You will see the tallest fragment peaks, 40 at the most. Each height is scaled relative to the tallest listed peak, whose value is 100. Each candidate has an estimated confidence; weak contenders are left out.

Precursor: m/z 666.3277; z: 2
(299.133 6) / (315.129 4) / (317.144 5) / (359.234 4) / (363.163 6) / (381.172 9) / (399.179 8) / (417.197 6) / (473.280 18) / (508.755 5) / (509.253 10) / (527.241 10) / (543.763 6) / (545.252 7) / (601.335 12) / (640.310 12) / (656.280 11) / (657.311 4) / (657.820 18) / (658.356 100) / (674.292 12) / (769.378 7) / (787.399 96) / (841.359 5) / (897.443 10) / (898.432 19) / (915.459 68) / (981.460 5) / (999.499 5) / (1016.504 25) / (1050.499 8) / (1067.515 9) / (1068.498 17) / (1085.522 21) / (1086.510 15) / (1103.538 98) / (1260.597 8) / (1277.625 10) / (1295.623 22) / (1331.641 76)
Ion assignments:
| m/z | ion |
|---|---|
| 299.133 | int(STQ-H2O) |
| 315.129 | int(QEG) |
| 317.144 | int(STQ) |
| 359.234 | y3+ |
| 399.179 | b4-H2O+ |
| 417.197 | b4+ |
| 473.280 | y4+ |
| 508.755 | y9++ |
| 527.241 | b5-H2O+ |
| 543.763 | y10-NH3++ |
| 545.252 | b5+ |
| 601.335 | y5+ |
| 656.280 | b6-H2O+ |
| 657.311 | prec-H2O++ |
| 657.820 | prec-NH3++ |
| 658.356 | y6+ |
| 674.292 | b6+ |
| 769.378 | y7-H2O+ |
| 787.399 | y7+ |
| 841.359 | b8-H2O+ |
| 897.443 | y8-H2O+ |
| 898.432 | y8-NH3+ |
| 915.459 | y8+ |
| 1016.504 | y9+ |
| 1068.498 | b10-H2O+ |
| 1085.522 | y10-H2O+ |
| 1086.510 | b10+ |
| 1103.538 | y10+ |
| 1331.641 | prec+ |
Candidate: EVSTQEGQNLAR
Conf.: 0.99
Chemical formula: C53H90N18O22; Monoisotopic mass: 1330.6477 Da; Backbone bonds with an ion: 9 of 11; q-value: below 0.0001; From protein: Ras-domain-containing protein (PDIGIT_LOCUS15299, A0A9W4XX78); Position in protein: 130-141; Species: Periconia digitata; Precursor neutral mass: 1330.641 Da; Order taken from the database: E1-V2, A11-R12

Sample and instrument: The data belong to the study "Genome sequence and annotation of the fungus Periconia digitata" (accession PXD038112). The sample was obtained from Periconia digitata. Sample conditions: strain: Y3 (CNCM I-4278); material: mycelium. The enzyme used for digestion was trypsin. Instrument for these spectra: timsTOF Pro.